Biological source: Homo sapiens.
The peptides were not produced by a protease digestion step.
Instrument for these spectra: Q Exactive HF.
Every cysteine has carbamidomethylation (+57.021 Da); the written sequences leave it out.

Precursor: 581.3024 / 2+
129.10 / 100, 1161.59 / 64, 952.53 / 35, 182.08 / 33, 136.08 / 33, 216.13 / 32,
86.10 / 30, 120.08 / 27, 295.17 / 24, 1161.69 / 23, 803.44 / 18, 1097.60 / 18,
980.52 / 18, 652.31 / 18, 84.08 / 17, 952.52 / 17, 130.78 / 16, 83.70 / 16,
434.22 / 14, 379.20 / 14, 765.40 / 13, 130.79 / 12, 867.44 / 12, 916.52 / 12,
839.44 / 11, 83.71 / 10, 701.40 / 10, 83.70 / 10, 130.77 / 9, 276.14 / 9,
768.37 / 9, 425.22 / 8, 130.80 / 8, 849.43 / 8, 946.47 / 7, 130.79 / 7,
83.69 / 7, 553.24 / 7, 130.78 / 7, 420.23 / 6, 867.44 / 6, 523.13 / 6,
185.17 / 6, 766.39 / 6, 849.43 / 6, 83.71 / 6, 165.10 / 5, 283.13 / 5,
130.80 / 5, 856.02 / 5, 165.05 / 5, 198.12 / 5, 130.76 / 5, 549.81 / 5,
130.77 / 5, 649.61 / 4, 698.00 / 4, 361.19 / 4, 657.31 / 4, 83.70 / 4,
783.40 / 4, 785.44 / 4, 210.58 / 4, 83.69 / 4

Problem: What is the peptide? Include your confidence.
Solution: SKYNM[+15.9949]KVLY
Conf.: very strong, 99%

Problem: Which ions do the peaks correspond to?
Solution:
182.08: y1 +Y
295.17: y2 +L
783.40: y6
946.47: y7 +Y
216.13: b2 +SK
379.20: b3 +Y
768.37: b6 +NM[+15.9949]K
867.44: b7 +V
434.22: b7^2
980.52: b8 +L
198.12: b2-H2O
361.19: b3-H2O
803.44: b7-CH4SO
849.43: b7-H2O
425.22: b7-H2O^2
916.52: b8-CH4SO
839.44: a7
952.53: a8
1161.59: p
553.24: internal KYNM[+15.9949]
84.08: imm(K-NH3)
86.10: imm(L/I)
136.08: imm(Y)

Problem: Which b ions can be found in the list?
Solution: b2, b3, b6, b7 and b8.

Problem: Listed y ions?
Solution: y1, y2, y6 and y7.

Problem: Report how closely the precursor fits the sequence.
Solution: That is an error of +0.2 ppm, since the calculated m/z is 581.3023.